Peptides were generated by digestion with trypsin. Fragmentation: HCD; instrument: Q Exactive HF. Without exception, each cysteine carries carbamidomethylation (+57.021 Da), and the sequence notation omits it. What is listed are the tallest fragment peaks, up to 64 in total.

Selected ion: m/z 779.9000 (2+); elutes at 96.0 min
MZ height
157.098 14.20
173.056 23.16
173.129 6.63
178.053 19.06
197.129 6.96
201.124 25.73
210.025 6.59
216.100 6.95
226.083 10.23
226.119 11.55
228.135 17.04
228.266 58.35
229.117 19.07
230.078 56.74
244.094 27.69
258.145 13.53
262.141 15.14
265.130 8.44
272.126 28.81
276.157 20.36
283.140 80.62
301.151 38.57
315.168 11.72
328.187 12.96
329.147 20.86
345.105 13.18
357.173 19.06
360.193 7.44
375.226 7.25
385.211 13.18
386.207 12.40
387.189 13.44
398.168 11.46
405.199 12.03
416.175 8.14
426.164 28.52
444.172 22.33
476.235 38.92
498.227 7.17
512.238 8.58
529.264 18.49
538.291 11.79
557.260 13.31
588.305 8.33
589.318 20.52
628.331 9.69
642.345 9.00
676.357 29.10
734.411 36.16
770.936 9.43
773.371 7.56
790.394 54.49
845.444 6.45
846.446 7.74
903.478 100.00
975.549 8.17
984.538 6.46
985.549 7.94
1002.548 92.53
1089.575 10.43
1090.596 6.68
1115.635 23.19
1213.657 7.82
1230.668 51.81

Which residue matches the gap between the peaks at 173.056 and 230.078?
The peaks are 57.022 apart, matching glycine (G) with residue mass 57.021.

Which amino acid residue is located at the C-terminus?
Lysine (K).

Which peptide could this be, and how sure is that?
1) GDGVDIVLNSLAEEK - 0.99

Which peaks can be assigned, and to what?
157.098  internal-GV
173.056  b2+
173.129  internal-SL-CO
201.124  internal-SL
228.135  internal-LN
229.117  internal-DI
230.078  b3+
258.145  y2-H2O+
272.126  internal-DGV
276.157  y2+
301.151  a4+
315.168  internal-LNS
328.187  internal-VDI
329.147  b4+
385.211  internal-GVDI
386.207  internal-NSLA
387.189  y3-H2O+
405.199  y3+
426.164  b5-H2O+
444.172  b5+
476.235  y4+
529.264  a6+
557.260  b6+
589.318  y5+
676.357  y6+
773.371  y7-NH3+
790.394  y7+
903.478  y8+
984.538  y9-H2O+
985.549  y9-H2O+ iso1
1002.548  y9+
1115.635  y10+
1230.668  y11+

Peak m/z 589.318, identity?
m/z 589.318 is y5+: the last 5 residues (LAEEK), charge 1+.

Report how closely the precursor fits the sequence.
Computed m/z 779.9016, giving -2.0 ppm error.

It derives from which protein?
Fatty acid synthase (LOC112463257, A0A6J1QTV7, Temnothorax curvispinosus), residues 1634 to 1648; it is shared, with other genes numbering 1.

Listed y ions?
y2, y3, y4, y5, y6, y7, y8, y9, y10 and y11.